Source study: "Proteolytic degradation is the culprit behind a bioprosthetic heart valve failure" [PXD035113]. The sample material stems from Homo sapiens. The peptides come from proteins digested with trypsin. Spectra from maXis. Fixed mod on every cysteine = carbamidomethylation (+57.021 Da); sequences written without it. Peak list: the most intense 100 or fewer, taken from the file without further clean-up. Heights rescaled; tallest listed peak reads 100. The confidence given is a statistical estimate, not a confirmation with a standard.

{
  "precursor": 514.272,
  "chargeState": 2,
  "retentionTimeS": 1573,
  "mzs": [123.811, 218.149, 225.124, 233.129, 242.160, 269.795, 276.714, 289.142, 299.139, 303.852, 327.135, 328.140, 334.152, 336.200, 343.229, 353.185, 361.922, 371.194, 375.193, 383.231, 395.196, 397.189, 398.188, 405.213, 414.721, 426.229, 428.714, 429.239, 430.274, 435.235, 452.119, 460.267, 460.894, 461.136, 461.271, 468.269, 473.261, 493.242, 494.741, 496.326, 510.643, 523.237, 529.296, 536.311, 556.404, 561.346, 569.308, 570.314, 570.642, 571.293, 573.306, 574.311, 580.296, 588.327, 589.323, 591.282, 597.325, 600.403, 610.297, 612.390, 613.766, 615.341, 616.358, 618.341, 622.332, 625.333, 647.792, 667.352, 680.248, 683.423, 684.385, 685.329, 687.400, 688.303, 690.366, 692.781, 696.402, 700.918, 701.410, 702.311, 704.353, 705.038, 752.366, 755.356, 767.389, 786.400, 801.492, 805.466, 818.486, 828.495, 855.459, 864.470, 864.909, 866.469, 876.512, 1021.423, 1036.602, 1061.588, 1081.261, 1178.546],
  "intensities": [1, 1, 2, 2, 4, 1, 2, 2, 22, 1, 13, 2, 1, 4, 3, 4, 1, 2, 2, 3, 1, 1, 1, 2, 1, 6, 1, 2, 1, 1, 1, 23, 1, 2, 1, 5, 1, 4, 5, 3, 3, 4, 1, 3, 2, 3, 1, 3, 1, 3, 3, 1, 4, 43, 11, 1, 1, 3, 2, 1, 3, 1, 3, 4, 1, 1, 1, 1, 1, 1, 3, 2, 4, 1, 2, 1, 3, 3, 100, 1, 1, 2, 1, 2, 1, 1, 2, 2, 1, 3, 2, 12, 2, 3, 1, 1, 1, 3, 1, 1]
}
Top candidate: YYLLNAASL (prob. 85%)
PTMs: none; Calculated mass: 1026.5386 Da; Explained intensity: 45%; Bonds covered: 3 of 8; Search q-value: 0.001; Protein: tRNA (cytosine(34)-C(5))-methyltransferase, mitochondrial (NSUN3, Q9H649); Position in protein: 113-121; Organism: Homo sapiens; Measured neutral mass: 1026.529 Da; Peptide ends: one end was not made by the enzyme
Fragment assignments: 588.33 [y6], 701.41 [y7], 864.47 [y8], 570.31 [y6-H2O], 684.39 [y7-NH3], 299.14 [a2]